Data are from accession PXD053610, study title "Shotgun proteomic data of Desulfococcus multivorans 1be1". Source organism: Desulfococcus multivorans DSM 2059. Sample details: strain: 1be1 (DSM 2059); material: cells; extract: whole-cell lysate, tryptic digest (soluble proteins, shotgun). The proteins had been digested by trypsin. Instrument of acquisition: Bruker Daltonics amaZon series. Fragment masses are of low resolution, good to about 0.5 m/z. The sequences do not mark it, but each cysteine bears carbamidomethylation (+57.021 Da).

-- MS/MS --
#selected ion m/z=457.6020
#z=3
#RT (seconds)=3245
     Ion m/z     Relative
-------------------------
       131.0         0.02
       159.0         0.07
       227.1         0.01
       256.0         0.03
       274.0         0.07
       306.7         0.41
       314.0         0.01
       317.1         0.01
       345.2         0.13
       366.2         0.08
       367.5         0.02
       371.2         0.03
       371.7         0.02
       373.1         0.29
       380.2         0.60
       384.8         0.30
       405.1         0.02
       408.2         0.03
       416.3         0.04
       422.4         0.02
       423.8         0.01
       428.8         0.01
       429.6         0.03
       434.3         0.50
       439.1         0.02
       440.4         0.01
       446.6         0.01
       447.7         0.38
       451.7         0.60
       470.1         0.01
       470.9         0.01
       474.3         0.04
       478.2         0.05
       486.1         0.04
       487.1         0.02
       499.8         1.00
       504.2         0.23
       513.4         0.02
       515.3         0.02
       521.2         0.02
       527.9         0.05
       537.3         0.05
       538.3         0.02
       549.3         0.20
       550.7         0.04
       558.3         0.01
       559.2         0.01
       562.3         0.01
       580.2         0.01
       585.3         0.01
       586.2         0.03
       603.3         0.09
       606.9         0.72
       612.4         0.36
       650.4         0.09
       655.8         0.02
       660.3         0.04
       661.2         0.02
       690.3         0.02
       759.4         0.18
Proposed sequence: ASDVMVRPVVAAR (confidence 99%)
Chemical formula: C58H103N19O17S
Calculated mass: 1369.7500 Da
Error: +24.9 ppm
Bonds covered: 10 of 12
Protein match: Transcriptional regulator, Rrf2 family (dsmv_2289, S7TVG4)
Taxon: Desulfococcus multivorans
Measured neutral mass: 1369.784 Da
Stretches of unproven order: A11-R13
What each peak is:
mz,ion
499.8,y9++
606.9,y11++
380.2,b7++
451.7,precursor-H2O+++
434.3,y8++
306.7,y6++
612.4,y6
384.8,y7++
373.1,b4
504.2,b5
549.3,y10++
759.4,b7
345.2,a4
650.4,y12++
603.3,b6
274.0,b3
527.9,b10++
478.2,b9++
416.3,y4
486.1,b5-H2O
256.0,b3-H2O
371.2,b7-H2O++
515.3,y5